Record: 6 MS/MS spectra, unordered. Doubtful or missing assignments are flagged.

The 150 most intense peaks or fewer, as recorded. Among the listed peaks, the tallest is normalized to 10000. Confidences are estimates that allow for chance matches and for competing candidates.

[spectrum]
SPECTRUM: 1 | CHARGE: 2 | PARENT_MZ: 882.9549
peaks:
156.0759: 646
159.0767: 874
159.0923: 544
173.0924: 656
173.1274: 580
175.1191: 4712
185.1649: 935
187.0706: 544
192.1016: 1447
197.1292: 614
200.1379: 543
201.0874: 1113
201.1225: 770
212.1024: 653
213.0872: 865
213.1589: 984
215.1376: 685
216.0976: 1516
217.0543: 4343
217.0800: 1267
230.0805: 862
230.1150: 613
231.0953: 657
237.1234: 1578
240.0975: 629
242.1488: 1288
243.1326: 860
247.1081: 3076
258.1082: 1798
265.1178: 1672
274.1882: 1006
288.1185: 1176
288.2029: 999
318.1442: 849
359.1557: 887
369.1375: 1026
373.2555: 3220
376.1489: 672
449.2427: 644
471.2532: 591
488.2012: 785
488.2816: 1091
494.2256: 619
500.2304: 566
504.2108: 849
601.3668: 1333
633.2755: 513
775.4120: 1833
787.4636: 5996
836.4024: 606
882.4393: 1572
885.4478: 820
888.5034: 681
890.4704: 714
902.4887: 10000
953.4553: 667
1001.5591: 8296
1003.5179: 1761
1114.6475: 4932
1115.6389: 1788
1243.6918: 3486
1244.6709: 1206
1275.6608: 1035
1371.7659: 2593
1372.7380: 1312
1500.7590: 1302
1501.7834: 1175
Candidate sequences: {"YTEGAELVDSVLDVVR": 0.99}
Peptide ends: one end was not made by the enzyme
Interpreted peaks:
902.4887  y8
1001.5591  y9
787.4636  y7
1114.6475  y10
175.1191  y1
1243.6918  y11
373.2555  y3
247.1081  b2-18
1371.7659  y13
258.1082  internal-EGA
265.1178  b2
237.1234  a2
601.3668  y5
288.1185  internal-TEG
201.0874  internal-AE
488.2816  y4
274.1882  y2
213.1589  internal-LV
185.1649  internal-LV-28
359.1557  internal-TEGA
159.0767  internal-EG-28
213.0872  internal-TE-18
243.1326  internal-EL
504.2108  b5-18
215.1376  internal-EL-28
376.1489  b3-18
231.0953  internal-TE
173.0924  internal-AE-28
240.0975  internal-EGA-18
471.2532  y4-17
187.0706  internal-EG

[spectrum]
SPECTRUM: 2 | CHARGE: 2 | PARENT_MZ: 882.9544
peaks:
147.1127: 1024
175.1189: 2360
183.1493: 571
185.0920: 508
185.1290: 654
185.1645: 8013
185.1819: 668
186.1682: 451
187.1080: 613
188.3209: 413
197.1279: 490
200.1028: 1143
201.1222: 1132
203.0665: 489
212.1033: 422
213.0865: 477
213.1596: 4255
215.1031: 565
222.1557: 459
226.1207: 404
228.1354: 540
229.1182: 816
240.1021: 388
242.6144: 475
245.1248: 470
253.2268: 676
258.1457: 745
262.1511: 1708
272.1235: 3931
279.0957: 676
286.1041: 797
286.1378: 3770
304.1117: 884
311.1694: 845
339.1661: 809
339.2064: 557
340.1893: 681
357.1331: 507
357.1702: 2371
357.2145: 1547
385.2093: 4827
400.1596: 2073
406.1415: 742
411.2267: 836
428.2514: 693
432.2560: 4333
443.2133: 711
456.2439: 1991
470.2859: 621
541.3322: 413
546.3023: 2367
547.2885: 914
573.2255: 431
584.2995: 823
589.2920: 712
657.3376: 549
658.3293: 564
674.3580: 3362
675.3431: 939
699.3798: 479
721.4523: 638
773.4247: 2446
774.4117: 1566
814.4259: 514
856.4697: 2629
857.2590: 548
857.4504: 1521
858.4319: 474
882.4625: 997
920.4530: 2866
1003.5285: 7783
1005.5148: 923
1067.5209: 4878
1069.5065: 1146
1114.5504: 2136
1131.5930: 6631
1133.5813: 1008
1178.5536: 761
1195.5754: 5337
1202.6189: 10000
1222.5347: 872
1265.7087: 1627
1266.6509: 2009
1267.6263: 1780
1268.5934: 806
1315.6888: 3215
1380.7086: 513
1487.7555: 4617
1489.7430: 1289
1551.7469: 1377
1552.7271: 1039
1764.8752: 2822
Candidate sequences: {"IVGDLAQFM(+15.99)VQNGLSR selected as M+1": 0.45, "IVGDLAQ(+0.98)FM(+15.99)VQNGLSR": 0.20}
Deamidation and a 13C precursor both add about 1 Da.
Interpreted peaks (top candidate):
1202.6189  y11-64
185.1645  a2
1003.5285  y9-64
1131.5930  y10-64
1195.5754  y10
1067.5209  y9
385.2093  b4
1487.7555  y14-64
432.2560  y4
213.1596  b2
272.1235  internal-VGD
286.1378  internal-GDL
674.3580  y6
920.4530  y8
773.4247  y7
546.3023  y5
175.1189  y1
1266.6509  y11
262.1511  y2
357.2145  a4
1551.7469  y14
882.4625  prec^2
1178.5536  y10-17
258.1457  internal-GLS
589.2920  y10-18^2
657.3376  y6-17
245.1248  y2-17
186.1682  a2 M+1

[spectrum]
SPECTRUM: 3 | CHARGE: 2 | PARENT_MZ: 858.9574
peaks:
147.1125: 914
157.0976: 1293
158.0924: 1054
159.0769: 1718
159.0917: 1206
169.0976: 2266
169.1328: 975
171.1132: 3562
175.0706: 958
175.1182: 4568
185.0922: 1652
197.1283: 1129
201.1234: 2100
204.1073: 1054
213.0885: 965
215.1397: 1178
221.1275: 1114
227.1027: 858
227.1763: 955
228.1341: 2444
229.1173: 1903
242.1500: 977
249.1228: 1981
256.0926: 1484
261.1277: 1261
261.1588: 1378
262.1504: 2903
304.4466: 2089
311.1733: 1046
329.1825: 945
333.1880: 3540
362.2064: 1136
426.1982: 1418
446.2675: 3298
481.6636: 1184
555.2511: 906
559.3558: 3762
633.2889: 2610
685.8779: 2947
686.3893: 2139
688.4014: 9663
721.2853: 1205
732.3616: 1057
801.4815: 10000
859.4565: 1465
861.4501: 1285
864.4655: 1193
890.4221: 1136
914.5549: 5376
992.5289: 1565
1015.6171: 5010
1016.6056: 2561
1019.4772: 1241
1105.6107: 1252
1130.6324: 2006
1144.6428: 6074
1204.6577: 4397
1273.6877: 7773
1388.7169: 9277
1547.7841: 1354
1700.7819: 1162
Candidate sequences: unknown

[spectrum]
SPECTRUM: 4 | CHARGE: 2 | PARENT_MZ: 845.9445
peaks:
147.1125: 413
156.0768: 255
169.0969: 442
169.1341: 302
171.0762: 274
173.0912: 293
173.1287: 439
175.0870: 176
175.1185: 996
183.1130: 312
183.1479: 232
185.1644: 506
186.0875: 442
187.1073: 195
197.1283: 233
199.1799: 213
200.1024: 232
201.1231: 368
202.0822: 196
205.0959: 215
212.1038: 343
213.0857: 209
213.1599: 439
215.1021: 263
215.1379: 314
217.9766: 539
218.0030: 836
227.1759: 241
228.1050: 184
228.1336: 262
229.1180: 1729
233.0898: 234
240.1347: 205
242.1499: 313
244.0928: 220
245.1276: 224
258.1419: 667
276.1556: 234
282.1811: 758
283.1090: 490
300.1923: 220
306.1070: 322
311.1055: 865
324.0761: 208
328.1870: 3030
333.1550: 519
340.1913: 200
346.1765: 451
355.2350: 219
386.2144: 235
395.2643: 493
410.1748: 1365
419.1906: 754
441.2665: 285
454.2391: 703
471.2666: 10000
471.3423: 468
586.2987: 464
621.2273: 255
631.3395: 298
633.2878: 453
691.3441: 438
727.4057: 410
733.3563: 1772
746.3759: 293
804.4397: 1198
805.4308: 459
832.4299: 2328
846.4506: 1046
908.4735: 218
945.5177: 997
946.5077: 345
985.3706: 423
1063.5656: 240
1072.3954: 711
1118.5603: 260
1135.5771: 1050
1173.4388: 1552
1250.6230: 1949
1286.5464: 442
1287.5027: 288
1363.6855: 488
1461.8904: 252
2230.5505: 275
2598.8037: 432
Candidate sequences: {"IDVIDW(+3.99)LVFDPAQR": 0.90}
Protein: Nuclear pore complex protein Nup107 (NUP107, P57740)
Interpreted peaks:
471.2666  y4
328.1870  b3
832.4299  y7
1250.6230  y10
733.3563  y6
229.1180  b2
1135.5771  y9
945.5177  y8
175.1185  y1
419.1906  internal-IDW(+3.99)
454.2391  y4-17
185.1644  internal-VI-28
1363.6855  y11
586.2987  y5
169.0969  internal-PA
213.1599  internal-VI
201.1231  a2
306.1070  internal-DW(+3.99)
746.3759  b6
441.2665  b4
215.1021  internal-DV
1118.5603  y9-17
200.1024  internal-AQ
300.1923  a3
213.0857  internal-DP
187.1073  internal-DV-28

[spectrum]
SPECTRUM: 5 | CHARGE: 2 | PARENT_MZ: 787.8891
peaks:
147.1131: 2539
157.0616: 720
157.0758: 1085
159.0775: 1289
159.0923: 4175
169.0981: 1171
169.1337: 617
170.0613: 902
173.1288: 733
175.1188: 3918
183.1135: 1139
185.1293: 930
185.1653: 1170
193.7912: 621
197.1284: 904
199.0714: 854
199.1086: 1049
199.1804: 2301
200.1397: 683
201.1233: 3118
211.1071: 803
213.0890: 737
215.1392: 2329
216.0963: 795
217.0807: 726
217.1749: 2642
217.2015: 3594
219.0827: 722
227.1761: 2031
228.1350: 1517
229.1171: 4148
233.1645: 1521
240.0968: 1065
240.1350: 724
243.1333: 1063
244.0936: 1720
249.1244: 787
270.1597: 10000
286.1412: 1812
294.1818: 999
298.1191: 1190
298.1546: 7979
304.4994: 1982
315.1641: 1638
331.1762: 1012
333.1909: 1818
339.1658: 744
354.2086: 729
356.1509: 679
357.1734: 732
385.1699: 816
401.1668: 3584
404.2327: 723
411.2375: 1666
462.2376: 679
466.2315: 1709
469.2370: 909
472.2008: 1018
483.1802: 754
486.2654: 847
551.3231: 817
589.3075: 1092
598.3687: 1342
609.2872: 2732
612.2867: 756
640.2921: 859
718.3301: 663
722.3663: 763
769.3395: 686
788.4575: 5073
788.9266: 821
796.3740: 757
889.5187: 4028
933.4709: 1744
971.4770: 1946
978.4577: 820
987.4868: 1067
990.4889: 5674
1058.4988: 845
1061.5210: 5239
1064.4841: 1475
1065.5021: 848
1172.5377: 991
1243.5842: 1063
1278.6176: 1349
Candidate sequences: {"GDLDIAGPNLE(+14.02)GDFK": 0.90}
Protein: Neuroblast differentiation-associated protein AHNAK (AHNAK, Q09666)
Interpreted peaks:
990.4889  y9
1061.5210  y10
401.1668  b4
609.2872  y5
147.1131  y1
286.1412  b3
933.4709  y8
466.2315  y4
294.1818  y2
722.3663  y6

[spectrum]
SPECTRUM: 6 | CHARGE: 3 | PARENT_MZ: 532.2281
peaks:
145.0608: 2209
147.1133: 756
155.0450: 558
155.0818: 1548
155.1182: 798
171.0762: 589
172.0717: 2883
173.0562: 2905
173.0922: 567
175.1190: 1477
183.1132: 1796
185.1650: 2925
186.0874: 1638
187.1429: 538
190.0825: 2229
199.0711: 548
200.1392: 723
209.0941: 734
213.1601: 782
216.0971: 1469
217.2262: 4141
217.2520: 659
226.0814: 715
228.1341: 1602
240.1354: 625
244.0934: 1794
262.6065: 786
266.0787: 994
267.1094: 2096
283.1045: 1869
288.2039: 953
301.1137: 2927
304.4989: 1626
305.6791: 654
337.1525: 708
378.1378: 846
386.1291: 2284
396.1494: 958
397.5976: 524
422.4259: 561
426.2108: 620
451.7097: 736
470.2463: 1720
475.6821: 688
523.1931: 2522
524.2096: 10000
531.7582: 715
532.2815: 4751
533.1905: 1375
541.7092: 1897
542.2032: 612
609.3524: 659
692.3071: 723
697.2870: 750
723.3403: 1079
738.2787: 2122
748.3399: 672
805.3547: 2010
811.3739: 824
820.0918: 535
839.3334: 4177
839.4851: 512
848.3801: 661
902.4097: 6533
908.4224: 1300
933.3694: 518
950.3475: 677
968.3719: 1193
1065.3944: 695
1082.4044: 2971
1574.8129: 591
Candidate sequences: {"DGQVINETSQHHDD": 0.99}
Protein: Vimentin (VIM, P08670)
Peptide ends: one end was not made by the enzyme
Interpreted peaks:
839.3334  y7
1082.4044  y9
301.1137  b3
173.0562  b2
523.1931  y4
386.1291  y3
145.0608  a2
738.2787  y6
541.7092  y9^2
283.1045  b3-18
968.3719  y8
1065.3944  y9-17
475.6821  y8-18^2
950.3475  y8-18
155.0450  b2-18

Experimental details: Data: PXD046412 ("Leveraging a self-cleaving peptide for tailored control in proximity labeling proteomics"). The sample was sourced from Homo sapiens. Digestion was done with trypsin. Instrument for these spectra: Q Exactive HF. Charge deconvolution was applied to those fragments whose charge was readable.